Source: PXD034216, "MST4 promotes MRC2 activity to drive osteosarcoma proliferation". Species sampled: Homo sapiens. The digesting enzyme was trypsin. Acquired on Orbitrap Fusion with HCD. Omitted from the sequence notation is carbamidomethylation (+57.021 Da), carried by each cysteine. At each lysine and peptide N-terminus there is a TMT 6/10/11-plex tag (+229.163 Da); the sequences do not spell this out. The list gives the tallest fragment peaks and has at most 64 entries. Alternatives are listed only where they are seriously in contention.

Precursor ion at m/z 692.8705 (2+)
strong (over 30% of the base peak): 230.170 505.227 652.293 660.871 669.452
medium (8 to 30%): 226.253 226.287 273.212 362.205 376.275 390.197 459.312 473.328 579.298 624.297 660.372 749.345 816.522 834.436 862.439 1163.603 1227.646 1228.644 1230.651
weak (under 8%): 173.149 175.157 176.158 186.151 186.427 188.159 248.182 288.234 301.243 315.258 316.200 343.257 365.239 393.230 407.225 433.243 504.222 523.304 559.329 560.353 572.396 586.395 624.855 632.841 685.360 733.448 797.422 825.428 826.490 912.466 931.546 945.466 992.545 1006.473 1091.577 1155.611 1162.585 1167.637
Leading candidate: CDFPIM(+15.99)K (confidence 99%)
Molecular formula: C56[13C]8H103N11[15N]2O16S2; Precursor error: -2.3 ppm; Intensity explained: 62%; Protein's organism: Homo sapiens; Neutral mass: 1383.726 Da
Assigned peaks:
230.170 → cleaved tag
362.205 → a_1
376.275 → y_1
390.197 → b_1
459.312 → y_2-64
505.227 → b_2
523.304 → y_2
572.396 → y_3-64
624.297 → a_3
652.293 → b_3
660.871 → prec-64(2+)
669.452 → y_4-64
733.448 → y_4
749.345 → b_4
834.436 → a_5
862.439 → b_5
931.546 → y_6-64
945.466 → b_6-64